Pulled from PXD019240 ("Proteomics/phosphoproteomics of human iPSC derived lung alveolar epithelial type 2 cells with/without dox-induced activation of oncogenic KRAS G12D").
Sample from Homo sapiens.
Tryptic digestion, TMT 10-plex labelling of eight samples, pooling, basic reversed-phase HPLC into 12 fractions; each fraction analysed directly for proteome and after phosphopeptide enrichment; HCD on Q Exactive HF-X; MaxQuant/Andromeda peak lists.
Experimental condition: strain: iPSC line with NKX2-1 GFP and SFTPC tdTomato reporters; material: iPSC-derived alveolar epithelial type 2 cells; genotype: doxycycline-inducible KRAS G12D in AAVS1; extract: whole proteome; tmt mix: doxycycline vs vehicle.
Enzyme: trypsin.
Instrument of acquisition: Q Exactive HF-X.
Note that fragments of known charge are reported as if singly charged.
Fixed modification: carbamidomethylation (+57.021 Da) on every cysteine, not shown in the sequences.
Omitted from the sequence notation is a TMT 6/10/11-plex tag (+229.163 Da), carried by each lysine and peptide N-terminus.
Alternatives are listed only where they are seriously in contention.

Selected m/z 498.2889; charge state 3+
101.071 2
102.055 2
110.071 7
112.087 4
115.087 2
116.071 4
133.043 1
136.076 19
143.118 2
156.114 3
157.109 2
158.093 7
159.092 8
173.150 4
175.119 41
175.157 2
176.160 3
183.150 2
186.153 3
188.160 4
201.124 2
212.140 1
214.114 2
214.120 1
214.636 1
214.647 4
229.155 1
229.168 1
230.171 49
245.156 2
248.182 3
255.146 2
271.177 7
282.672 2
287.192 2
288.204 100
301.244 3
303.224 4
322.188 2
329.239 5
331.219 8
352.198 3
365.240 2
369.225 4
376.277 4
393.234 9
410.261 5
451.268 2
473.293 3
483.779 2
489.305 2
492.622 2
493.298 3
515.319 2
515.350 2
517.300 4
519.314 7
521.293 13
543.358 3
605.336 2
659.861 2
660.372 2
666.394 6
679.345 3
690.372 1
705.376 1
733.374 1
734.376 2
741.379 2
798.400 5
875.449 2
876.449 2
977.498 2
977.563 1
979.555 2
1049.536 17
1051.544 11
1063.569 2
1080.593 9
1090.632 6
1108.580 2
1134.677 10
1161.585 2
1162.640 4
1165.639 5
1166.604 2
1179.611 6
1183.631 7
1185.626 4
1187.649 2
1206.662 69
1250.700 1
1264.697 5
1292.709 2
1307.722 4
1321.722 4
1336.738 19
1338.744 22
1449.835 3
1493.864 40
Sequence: TWSEKDLR
Reliability: 0.98
Modified residues: only the fixed ones
Elemental formula: C61[13C]8H111N15[15N]2O19
Precursor mass error: -0.2 ppm
Intensity explained: 37%
Bonds covered: 6 of 7
Protein match: CUGBP Elav-like family member 1 (CELF1, Q92879)
Location: 26-33
Residues the ladder does not order: S3-E4
Ions assigned:
mz,ion
102.055,immonium E
112.087,immonium R-NH3
157.109,y1-H2O
158.093,y1-NH3
159.092,immonium W
175.119,y1
230.171,intact tag
271.177,y2-NH3
288.204,y2
303.224,a1
331.219,b1
489.305,a2
517.300,b2
705.376,a4
733.374,b4
1090.632,b5
1162.640,y7
1187.649,b6-H2O